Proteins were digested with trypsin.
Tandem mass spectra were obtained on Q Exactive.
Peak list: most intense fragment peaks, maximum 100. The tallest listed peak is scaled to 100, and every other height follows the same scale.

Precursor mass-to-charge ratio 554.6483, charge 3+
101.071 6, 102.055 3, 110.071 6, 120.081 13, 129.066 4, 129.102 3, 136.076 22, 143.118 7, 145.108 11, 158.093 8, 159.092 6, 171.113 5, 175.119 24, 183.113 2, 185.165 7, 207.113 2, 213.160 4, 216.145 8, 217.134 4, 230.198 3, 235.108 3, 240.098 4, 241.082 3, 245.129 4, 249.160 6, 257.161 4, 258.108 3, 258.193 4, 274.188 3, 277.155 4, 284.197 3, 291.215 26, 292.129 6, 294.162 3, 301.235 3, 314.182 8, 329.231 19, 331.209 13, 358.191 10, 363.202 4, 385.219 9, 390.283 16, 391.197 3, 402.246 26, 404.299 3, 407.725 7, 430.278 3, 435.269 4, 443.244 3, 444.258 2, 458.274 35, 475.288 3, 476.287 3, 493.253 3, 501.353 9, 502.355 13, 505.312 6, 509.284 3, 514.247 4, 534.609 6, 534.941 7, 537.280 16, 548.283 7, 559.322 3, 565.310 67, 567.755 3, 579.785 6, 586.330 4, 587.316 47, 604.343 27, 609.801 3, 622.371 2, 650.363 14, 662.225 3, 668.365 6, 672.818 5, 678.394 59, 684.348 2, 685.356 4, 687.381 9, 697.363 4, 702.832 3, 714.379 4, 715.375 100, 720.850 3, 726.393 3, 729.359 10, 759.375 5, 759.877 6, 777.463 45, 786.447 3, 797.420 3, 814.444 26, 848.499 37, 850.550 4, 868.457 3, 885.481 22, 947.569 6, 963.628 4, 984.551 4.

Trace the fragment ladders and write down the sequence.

Converting the precursor at m/z 554.6483 (3+) to neutral mass gives 1660.923 Da.

Reading the y ions from the C-terminus, with water plus a proton (19.018) as the start:
y1 175.119: +156.101 = R
y2 274.188: +99.069 = V
y3 331.209: +57.021 = G
y4 402.246: +71.037 = A
y5 565.310: +163.064 = Y
y6 678.394: +113.084 = L/I
y7 777.463: +99.069 = V
y8 848.499: +71.036 = A
y9 947.569: +99.070 = V
Gap from the last y ion to MH+: 714.36 = an open gap

b ions: N-terminus first, starting mass one proton (1.007):
b1 216.145: +215.138 = A with the terminal +144.10
b2 329.231: +113.086 = L/I
b3 458.274: +129.043 = E
b4 587.316: +129.042 = E
b5 715.375: +128.059 = Q
b6 814.444: +99.069 = V
b7 885.481: +71.037 = A
b8 984.551: +99.070 = V

(itraq4)-AIEEQVAVIYAGVR is the matched peptide, and its calculated mass is 1660.927 Da. These steps cannot tell L from I.

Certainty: 0.99
Identified fragments:
101.071  immonium Q
102.055  immonium E
129.066  int(AG)
136.076  immonium Y
143.118  int(VA-CO)
145.108  intact tag
158.093  y1-NH3+
171.113  int(VA)
175.119  y1+
185.165  int(VI-CO)
207.113  int(YA-CO)
213.160  int(VI)
216.145  b1+
235.108  int(YA)
240.098  int(EQ-H2O)
249.160  int(IY-CO)
257.161  y2-NH3+
258.108  int(EQ)
274.188  y2+
277.155  int(IY)
284.197  int(AVI)
292.129  int(YAG)
301.235  a2+
314.182  y3-NH3+
329.231  b2+
331.209  y3+
385.219  y4-NH3+
391.197  int(YAGV)
402.246  y4+
430.278  a3+
458.274  b3+
548.283  y5-NH3+
559.322  a4+
565.310  y5+
587.316  b4+
678.394  y6+
687.381  a5+
697.363  b5-H2O+
715.375  b5+
777.463  y7+
786.447  a6+
797.420  b6-NH3+
814.444  b6+
848.499  y8+
868.457  b7-NH3+
885.481  b7+
947.569  y9+
984.551  b8+